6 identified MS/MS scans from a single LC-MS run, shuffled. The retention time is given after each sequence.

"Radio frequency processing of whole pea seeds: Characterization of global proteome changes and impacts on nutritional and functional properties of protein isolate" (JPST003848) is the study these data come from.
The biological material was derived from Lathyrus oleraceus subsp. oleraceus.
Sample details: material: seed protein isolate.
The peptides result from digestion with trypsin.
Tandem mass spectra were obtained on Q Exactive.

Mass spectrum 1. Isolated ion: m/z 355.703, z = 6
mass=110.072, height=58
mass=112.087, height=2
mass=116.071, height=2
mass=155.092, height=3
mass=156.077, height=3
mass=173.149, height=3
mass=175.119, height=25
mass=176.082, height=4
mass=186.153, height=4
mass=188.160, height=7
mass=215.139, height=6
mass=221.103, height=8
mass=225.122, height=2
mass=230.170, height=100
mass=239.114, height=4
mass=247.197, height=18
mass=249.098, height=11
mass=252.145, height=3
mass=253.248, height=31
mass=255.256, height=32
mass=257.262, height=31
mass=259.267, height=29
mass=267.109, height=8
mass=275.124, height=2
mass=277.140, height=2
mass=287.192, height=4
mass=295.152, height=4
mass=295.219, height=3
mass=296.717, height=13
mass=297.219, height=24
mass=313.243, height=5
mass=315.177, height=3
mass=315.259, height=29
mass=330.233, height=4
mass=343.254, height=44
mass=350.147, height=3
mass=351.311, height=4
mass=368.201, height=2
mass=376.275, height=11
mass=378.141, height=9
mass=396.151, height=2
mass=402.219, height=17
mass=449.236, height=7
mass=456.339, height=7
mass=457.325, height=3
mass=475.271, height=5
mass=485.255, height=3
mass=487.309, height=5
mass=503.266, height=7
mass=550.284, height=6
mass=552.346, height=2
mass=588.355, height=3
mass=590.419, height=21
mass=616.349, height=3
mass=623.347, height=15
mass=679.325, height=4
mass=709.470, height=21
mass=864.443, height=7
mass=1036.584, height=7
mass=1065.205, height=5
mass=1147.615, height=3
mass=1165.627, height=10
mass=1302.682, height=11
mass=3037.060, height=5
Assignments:
| m/z | ion |
|---|---|
| 175.119 | y1 +R |
| 449.236 | y3 +HH |
| 225.122 | y3++ |
| 550.284 | y4 +T |
| 679.325 | y5 +E |
| 1036.584 | y6 +K[TMT6plex] |
| 1165.627 | y7 +E |
| 1302.682 | y8 +H |
| 343.254 | b1 +[TMT6plex]-I |
| 456.339 | b2 +L |
| 295.152 | y2-NH3 |
| 1147.615 | y7-H2O |
| 315.259 | a1 |
| 378.141 | int(EEH-H2O) |
| 396.151 | int(EEH) |
| 588.355 | int(K[TMT6plex]ET) |
| 616.349 | int(EK[TMT6plex]E) |
| 110.072 | imm(H) |
| 112.087 | imm(R-NH3) |
| 230.170 | tag ion |
Peptide: [TMT6plex]-ILLEEHEK[TMT6plex]ETHHR
Confidence: very strong
Eluted at 26.6 min

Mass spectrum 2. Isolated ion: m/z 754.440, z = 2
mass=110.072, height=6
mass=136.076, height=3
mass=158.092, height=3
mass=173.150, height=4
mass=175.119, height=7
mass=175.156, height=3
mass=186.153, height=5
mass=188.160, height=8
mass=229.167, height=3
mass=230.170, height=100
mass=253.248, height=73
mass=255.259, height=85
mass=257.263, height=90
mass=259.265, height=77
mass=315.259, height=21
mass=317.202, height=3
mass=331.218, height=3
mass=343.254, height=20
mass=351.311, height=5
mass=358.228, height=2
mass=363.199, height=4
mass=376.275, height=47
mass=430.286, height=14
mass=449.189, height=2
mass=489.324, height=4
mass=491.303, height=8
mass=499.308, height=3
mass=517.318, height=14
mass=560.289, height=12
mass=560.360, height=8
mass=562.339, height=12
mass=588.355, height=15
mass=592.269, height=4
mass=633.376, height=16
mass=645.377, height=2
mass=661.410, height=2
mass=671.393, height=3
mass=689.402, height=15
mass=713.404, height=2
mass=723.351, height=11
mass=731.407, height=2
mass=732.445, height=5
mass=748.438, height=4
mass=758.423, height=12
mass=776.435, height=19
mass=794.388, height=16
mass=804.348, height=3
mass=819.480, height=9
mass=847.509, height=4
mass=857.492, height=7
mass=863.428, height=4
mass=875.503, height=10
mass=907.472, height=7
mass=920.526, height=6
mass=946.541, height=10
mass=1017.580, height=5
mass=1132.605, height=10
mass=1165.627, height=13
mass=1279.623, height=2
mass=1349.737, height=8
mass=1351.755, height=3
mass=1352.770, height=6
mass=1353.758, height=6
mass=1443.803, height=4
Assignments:
| m/z | ion |
|---|---|
| 376.275 | y1 +K[TMT6plex] |
| 491.303 | y2 +D |
| 562.339 | y3 +A |
| 633.376 | y4 +A |
| 732.445 | y5 +V |
| 819.480 | y6 +S |
| 920.526 | y7 +T |
| 1165.627 | y10 +SSA |
| 343.254 | b1 +[TMT6plex]-I |
| 430.286 | b2 +S |
| 517.318 | b3 +S |
| 588.355 | b4 +A |
| 689.402 | b5 +T |
| 776.435 | b6 +S |
| 875.503 | b7 +V |
| 946.541 | b8 +A |
| 1017.580 | b9 +A |
| 1132.605 | b10 +D |
| 499.308 | b3-H2O |
| 671.393 | b5-H2O |
| 758.423 | b6-H2O |
| 857.492 | b7-H2O |
| 315.259 | a1 |
| 489.324 | a3 |
| 560.360 | a4 |
| 661.410 | a5 |
| 748.438 | a6 |
| 847.509 | a7 |
| 230.170 | tag ion |
Peptide: [TMT6plex]-ISSATSVAADK[TMT6plex]
Confidence: very strong
Eluted at 41.9 min

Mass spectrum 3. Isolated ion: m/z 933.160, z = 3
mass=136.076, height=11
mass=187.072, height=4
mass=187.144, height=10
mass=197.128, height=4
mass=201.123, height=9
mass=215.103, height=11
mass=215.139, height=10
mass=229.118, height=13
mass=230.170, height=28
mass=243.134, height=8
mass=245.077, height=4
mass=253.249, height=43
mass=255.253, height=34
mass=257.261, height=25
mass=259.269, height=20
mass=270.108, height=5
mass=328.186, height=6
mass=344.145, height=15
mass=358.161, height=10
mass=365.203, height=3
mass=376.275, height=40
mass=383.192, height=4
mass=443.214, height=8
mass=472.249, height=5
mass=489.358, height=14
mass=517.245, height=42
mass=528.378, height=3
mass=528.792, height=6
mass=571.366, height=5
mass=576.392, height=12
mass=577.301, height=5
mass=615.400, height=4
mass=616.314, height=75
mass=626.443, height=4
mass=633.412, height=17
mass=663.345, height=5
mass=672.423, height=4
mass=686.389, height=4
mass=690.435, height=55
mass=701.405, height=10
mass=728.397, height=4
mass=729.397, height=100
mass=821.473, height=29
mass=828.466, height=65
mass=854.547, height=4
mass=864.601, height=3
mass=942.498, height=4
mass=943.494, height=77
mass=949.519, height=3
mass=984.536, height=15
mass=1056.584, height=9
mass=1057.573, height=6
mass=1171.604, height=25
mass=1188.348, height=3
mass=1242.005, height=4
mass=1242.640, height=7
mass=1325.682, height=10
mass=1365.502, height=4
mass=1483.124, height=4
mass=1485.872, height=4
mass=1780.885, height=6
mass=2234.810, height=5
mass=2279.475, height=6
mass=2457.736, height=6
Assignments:
| m/z | ion |
|---|---|
| 376.275 | y1 +K[TMT6plex] |
| 489.358 | y2 +L |
| 576.392 | y3 +S |
| 633.412 | y4 +G |
| 690.435 | y5 +G |
| 821.473 | y6 +M |
| 984.536 | y7 +Y |
| 517.245 | b3 +[TMT6plex]-GDD |
| 616.314 | b4 +V |
| 729.397 | b5 +I |
| 828.466 | b6 +V |
| 943.494 | b7 +D |
| 1056.584 | b8 +L |
| 1171.604 | b9 +D |
| 1242.640 | b10 +A |
| 615.400 | y4-H2O |
| 672.423 | y5-H2O |
| 1325.682 | b11-H2O |
| 701.405 | a5 |
| 187.072 | int(DA) |
| 187.144 | int(TL-CO) |
| 197.128 | int(TL-H2O) |
| 201.123 | int(SL) |
| 215.103 | int(DV) |
| 215.139 | int(TL) |
| 229.118 | int(DL) |
| 243.134 | int(LE) |
| 245.077 | int(ED) |
| 328.186 | int(DVI) |
| 344.145 | int(DLD) |
| 358.161 | int(LED) |
| 443.214 | int(DDVI) |
| 136.076 | imm(Y) |
| 230.170 | tag ion |
Peptide: [TMT6plex]-GDDVIVDLDATLEDLYMGGSLK[TMT6plex]
Confidence: very strong
Eluted at 105.4 min

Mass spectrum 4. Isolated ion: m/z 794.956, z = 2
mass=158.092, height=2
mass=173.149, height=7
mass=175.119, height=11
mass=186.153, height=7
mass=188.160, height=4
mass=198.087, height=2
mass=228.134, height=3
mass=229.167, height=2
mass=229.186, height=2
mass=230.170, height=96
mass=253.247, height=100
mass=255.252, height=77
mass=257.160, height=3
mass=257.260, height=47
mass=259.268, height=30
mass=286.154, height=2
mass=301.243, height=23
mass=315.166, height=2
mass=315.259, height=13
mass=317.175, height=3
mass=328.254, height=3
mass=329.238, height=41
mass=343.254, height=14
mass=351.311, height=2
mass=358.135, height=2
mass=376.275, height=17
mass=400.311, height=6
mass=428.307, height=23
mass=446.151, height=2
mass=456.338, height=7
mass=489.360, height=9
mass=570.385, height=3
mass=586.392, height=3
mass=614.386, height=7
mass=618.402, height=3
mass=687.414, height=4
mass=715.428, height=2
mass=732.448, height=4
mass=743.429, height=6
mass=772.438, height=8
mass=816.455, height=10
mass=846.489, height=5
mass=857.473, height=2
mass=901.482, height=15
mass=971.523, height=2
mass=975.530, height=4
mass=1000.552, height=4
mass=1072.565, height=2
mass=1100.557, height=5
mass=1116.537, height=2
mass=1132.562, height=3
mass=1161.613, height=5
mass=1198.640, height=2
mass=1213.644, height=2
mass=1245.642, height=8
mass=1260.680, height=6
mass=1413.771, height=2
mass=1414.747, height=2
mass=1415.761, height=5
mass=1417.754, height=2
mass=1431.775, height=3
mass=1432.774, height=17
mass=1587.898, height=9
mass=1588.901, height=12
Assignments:
| m/z | ion |
|---|---|
| 376.275 | y1 +K[TMT6plex] |
| 489.360 | y2 +L |
| 618.402 | y3 +E |
| 732.448 | y4 +N |
| 846.489 | y5 +N |
| 975.530 | y6 +E |
| 1161.613 | y7 +W |
| 1260.680 | y8 +V |
| 329.238 | b1 +[TMT6plex]-V |
| 428.307 | b2 +V |
| 614.386 | b3 +W |
| 743.429 | b4 +E |
| 857.473 | b5 +N |
| 971.523 | b6 +N |
| 1100.557 | b7 +E |
| 1213.644 | b8 +L |
| 301.243 | a1 |
| 400.311 | a2 |
| 586.392 | a3 |
| 1072.565 | a7 |
| 1588.901 | parent |
| 358.135 | int(ENN) |
| 230.170 | tag ion |
Peptide: [TMT6plex]-VVWENNELK[TMT6plex]
Confidence: very strong
Eluted at 53.8 min

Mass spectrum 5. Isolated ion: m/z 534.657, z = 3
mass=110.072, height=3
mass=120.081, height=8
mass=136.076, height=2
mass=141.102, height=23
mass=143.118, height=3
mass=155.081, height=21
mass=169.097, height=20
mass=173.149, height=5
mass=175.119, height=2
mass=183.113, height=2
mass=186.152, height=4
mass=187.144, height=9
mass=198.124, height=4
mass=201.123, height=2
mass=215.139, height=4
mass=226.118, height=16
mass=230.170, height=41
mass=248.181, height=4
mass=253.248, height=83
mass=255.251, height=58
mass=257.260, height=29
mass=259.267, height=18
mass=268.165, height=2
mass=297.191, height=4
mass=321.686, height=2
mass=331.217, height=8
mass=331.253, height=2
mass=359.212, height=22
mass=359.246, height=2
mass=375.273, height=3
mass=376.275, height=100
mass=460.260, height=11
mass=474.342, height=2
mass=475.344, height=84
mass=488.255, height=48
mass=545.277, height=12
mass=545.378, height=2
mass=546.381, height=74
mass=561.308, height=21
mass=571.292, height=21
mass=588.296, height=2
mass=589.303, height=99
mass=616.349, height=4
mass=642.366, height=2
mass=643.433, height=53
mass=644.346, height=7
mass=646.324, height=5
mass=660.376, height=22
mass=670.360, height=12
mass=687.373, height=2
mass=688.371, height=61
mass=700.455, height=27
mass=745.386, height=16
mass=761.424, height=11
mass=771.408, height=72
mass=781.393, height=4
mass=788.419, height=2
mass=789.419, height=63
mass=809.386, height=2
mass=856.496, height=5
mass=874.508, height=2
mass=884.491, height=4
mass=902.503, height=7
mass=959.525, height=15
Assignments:
| m/z | ion |
|---|---|
| 376.275 | y1 +K[TMT6plex] |
| 475.344 | y2 +V |
| 546.381 | y3 +A |
| 643.433 | y4 +P |
| 700.455 | y5 +G |
| 359.212 | b1 +[TMT6plex]-E |
| 488.255 | b2 +E |
| 589.303 | b3 +T |
| 688.371 | b4 +V |
| 789.419 | b5 +T |
| 902.503 | b6 +L |
| 959.525 | b7 +G |
| 359.246 | y1-NH3 |
| 571.292 | b3-H2O |
| 670.360 | b4-H2O |
| 771.408 | b5-H2O |
| 884.491 | b6-H2O |
| 331.217 | a1 |
| 460.260 | a2 |
| 561.308 | a3 |
| 660.376 | a4 |
| 761.424 | a5 |
| 874.508 | a6 |
| 141.102 | int(PA-CO) |
| 155.081 | int(GP) |
| 169.097 | int(PA) |
| 183.113 | int(TV-H2O) |
| 187.144 | int(TL-CO) |
| 201.123 | int(TV) |
| 215.139 | int(TL) |
| 226.118 | int(GPA) |
| 268.165 | int(LGP) |
| 230.170 | tag ion |
Peptide: [TMT6plex]-EETVTLGPAVK[TMT6plex]
Confidence: very strong
Eluted at 50.0 min

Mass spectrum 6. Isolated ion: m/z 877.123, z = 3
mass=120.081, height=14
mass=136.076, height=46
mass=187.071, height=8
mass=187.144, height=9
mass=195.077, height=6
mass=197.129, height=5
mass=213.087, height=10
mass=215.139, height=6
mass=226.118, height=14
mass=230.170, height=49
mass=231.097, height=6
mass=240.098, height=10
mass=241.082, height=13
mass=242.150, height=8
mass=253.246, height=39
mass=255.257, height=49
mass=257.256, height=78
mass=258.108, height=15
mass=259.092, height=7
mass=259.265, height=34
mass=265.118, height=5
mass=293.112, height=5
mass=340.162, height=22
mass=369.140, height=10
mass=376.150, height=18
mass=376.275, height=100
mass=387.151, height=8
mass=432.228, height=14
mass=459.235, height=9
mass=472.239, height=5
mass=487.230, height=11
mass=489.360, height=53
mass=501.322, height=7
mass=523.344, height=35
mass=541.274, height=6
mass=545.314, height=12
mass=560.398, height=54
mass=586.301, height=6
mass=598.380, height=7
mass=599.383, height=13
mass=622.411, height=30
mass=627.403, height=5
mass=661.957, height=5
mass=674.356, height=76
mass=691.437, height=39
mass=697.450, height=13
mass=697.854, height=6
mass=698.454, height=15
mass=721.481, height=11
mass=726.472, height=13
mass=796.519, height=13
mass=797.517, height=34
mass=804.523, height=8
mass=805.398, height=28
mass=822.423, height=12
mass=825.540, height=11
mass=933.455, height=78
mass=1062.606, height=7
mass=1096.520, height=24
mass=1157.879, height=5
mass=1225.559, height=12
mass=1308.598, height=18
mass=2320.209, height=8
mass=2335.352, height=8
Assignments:
| m/z | ion |
|---|---|
| 376.275 | y1 +K[TMT6plex] |
| 489.360 | y2 +L |
| 560.398 | y3 +A |
| 691.437 | y4 +M |
| 804.523 | y5 +L |
| 1062.606 | y7 +EE |
| 432.228 | b2 +[TMT6plex]-SD |
| 545.314 | b3 +L |
| 674.356 | b4 +E |
| 805.398 | b5 +M |
| 933.455 | b6 +Q |
| 1096.520 | b7 +Y |
| 1225.559 | b8 +E |
| 1308.598 | b9-H2O |
| 187.144 | int(TL-CO) |
| 197.129 | int(TL-H2O) |
| 213.087 | int(ET-H2O) |
| 215.139 | int(TL) |
| 231.097 | int(ET) |
| 240.098 | int(QE-H2O) |
| 241.082 | int(EE-H2O) |
| 242.150 | int(LQ) |
| 258.108 | int(QE) |
| 259.092 | int(EE) |
| 265.118 | int(YE-CO) |
| 293.112 | int(YE) |
| 369.140 | int(QEE-H2O) |
| 387.151 | int(QEE) |
| 472.239 | int(ETLQ) |
| 136.076 | imm(Y) |
| 230.170 | tag ion |
Peptide: [TMT6plex]-SDLEMQYETLQEELMALK[TMT6plex]
Confidence: very strong
Eluted at 92.3 min